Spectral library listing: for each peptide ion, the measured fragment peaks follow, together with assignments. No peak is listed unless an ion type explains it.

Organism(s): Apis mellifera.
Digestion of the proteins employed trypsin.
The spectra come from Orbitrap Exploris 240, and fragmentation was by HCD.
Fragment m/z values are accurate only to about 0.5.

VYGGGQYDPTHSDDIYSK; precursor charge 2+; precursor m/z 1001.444
147.18 38 y1
216.17 19 y2-H2O
234.22 94 y2
235.22 97 a2
263.22 28 b2
320.18 13 b3
397.28 65 y3
406.22 14 a5
510.34 24 y4
562.33 9 b6
625.40 18 y5
740.36 11 y6
827.49 32 y7
840.43 12 b8
964.51 22 y8
965.49 9 y8 iso1
1144.61 16 y10-H2O
1162.68 100 y10
1163.62 44 y10 iso1
1277.70 20 y11
1278.73 14 y11 iso1
1492.73 23 b14
1493.72 14 b14 iso1
Reliability: almost certain, 99%

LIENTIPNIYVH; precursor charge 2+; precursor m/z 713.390
136.19 23 immonium Y
156.14 44 y1
199.22 100 a2
227.25 42 b2
237.17 8 y2-H2O
255.23 27 y2
356.25 9 b3
418.32 27 y3
531.28 11 y4
536.26 8 y9 2+
553.33 12 b5-H2O
571.35 11 b5
742.40 57 y6
743.44 25 y6 iso1
Reliability: almost certain, 99%

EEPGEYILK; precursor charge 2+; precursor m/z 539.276
129.18 79 y1-H2O
136.12 65 immonium Y
147.15 64 y1
231.18 100 a2
241.16 40 b2-H2O
243.17 23 y2-NH3
259.13 24 b2
260.22 54 y2
373.23 31 y3
410.26 50 y7 2+
519.34 15 y4-NH3
536.33 24 y4
722.46 54 y6
723.38 21 y6 iso1
819.50 51 y7
820.57 24 y7 iso1
Reliability: almost certain, 99%

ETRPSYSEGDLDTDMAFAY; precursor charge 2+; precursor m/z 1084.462
182.16 45 y1
203.09 14 a2
253.12 45 y2
369.26 15 b3-H2O
387.26 45 b3
388.24 15 b3 iso1
571.26 14 b5
716.34 13 b6-H2O
734.39 31 b6
735.38 16 b6 iso1
821.40 23 b7
922.51 14 a8
950.46 28 b8
951.53 16 b8 iso1
1007.52 18 b9
1104.50 24 b10-H2O
1122.59 100 b10
1123.53 55 b10 iso1
1217.64 13 b11-H2O
1235.68 27 b11
1236.71 21 b11 iso1
1350.68 48 b12
1351.68 32 b12 iso1
1566.73 69 b14
1567.76 49 b14 iso1
1740.81 19 a16
1768.88 15 b16
1769.91 16 b16 iso1
Reliability: almost certain, 99%

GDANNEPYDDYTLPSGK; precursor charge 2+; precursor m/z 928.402
147.20 4 y1
186.20 9 y2-H2O
204.21 16 y2
226.15 5 b3-H2O
244.18 10 b3
291.29 16 y3
341.20 6 b4-NH3
358.14 7 b4
370.22 9 y4-H2O
388.28 100 y4
389.28 16 y4 iso1
455.24 6 b5-NH3
501.41 14 y5
502.32 6 y5 iso1
584.32 7 b6-NH3
601.37 5 b6
602.34 12 y6
765.44 7 y7
880.48 5 y8
1255.68 20 y11
1256.77 11 y11 iso1
Reliability: almost certain, 99%